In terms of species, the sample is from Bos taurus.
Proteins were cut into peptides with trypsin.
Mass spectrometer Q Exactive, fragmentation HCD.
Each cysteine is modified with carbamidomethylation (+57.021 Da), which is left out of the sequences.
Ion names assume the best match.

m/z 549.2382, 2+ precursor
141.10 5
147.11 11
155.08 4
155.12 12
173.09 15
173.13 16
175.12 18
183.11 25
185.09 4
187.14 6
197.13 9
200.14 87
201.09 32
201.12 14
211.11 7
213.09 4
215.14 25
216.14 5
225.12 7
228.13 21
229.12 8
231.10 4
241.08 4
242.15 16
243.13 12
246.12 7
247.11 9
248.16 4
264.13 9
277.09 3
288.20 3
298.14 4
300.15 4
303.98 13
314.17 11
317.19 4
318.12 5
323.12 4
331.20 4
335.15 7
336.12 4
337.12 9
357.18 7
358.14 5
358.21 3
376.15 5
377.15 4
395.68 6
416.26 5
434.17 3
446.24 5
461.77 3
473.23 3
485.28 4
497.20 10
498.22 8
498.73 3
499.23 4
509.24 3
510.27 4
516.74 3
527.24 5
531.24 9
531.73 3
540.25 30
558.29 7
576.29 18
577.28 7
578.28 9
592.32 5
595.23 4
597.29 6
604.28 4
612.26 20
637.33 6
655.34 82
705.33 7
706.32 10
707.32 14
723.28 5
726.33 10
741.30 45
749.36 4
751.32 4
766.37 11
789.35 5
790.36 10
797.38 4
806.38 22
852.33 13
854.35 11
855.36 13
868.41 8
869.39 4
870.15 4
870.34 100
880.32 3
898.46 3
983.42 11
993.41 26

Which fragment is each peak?
* 175.12 = y(1) +R
* 335.15 = y(2) +C
* 498.22 = y(3) +Y
* 612.26 = y(4) +N
* 741.30 = y(5) +E
* 870.34 = y(6) +E
* 983.42 = y(7) +L
* 228.13 = b(2) +NL
* 357.18 = b(3) +E
* 318.12 = y(2)-NH3
* 595.23 = y(4)-NH3
* 723.28 = y(5)-H2O
* 852.33 = y(6)-H2O
* 211.11 = b(2)-NH3
* 200.14 = a(2)

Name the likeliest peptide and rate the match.
NLEENYCR, probability 99%

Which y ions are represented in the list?
y1, y2, y3, y4, y5, y6 and y7.

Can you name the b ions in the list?
b2 and b3.

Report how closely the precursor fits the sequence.
The theoretical m/z is 549.2377, which gives an error of +1.0 ppm.